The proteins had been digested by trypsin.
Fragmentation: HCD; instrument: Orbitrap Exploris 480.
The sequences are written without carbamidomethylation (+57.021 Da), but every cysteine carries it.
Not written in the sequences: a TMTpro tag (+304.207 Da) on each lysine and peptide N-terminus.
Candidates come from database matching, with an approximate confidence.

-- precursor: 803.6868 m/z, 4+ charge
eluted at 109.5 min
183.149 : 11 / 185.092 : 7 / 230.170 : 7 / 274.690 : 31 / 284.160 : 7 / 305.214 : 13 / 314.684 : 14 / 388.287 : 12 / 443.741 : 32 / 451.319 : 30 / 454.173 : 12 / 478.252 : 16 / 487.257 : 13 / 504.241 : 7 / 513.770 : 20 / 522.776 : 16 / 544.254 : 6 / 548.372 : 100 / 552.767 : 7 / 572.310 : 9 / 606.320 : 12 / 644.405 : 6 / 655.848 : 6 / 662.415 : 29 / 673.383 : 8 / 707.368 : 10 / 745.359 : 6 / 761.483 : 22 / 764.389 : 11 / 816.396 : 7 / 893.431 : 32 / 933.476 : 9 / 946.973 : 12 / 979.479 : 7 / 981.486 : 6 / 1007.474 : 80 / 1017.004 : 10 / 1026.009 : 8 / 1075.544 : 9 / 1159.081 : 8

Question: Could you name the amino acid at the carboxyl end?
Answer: That is lysine (K).

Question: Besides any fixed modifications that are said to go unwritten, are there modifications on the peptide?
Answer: Yep: phosphorylation on Y9.

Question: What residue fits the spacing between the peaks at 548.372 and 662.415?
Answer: The gap is 114.043, which matches asparagine (N), residue mass 114.043.

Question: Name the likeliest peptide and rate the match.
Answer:
- WDTGENPIY[Phospho]KSAVTTVVNPK (confidence 98%)

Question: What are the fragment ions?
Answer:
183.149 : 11 ? / 185.092 : 7 ? / 230.170 : 7 ? / 274.690 : 31 y2++ / 284.160 : 7 ? / 305.214 : 13 cleaved tag / 314.684 : 14 ? / 388.287 : 12 ? / 443.741 : 32 ? / 451.319 : 30 y1 / 454.173 : 12 PIY[Phospho] internal / 478.252 : 16 ? / 487.257 : 13 ? / 504.241 : 7 ? / 513.770 : 20 ? / 522.776 : 16 ? / 544.254 : 6 ? / 548.372 : 100 y2 / 552.767 : 7 ? / 572.310 : 9 ? / 606.320 : 12 b2 / 644.405 : 6 y3-H2O / 655.848 : 6 ? / 662.415 : 29 y3 / 673.383 : 8 ? / 707.368 : 10 b3 / 745.359 : 6 ? / 761.483 : 22 y4 / 764.389 : 11 b4 / 816.396 : 7 ? / 893.431 : 32 b5 / 933.476 : 9 ? / 946.973 : 12 b10++ / 979.479 : 7 a6 / 981.486 : 6 b11-H2O++ / 1007.474 : 80 b6 / 1017.004 : 10 b12-H2O++ / 1026.009 : 8 b12++ / 1075.544 : 9 b13++ / 1159.081 : 8 ?

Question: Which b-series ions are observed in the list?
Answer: b2, b3, b4, b5, b6, b10, b12 and b13.

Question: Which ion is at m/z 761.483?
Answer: The signal at m/z 761.483 is annotated y4: the last 4 residues (VNPK), charge 1+.